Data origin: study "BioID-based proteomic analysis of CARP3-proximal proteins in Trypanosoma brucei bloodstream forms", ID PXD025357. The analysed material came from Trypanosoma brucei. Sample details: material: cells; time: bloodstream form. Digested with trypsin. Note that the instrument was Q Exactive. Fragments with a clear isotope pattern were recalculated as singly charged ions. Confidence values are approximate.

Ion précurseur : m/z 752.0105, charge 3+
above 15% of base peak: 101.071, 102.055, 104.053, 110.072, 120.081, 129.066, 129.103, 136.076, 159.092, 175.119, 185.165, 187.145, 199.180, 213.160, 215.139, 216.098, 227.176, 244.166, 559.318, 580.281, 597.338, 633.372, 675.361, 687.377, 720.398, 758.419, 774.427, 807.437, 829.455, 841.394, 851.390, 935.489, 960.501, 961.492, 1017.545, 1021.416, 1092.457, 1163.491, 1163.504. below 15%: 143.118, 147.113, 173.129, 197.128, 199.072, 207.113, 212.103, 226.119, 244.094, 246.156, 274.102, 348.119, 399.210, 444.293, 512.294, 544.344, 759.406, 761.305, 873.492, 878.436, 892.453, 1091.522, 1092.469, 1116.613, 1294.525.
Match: ADRDESSPYAAMMAAQDVVAR
Assignment confidence: confident, 99%
Chemical formula: C92H148N28O34S2; Monoisotopic mass: 2253.0154 Da; Share of listed intensity explained: 36%; Bond coverage: 12 of 20; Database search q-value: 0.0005; Stretches of unproven order: A1-S7, P8-Y9
Annotation: imm Q (101.071), imm E (102.055), imm M (104.053), imm Y (136.076), y1+ (175.119), y2+ (246.156), y4+ (444.293), y5+ (559.318), y6+ (687.377), y7+ (758.419), b7+ (761.305), y8+ (829.455), y9+ (960.501), b9+ (1021.416), y10+ (1091.522), b10+ (1092.457), b11+ (1163.491), b12+ (1294.525)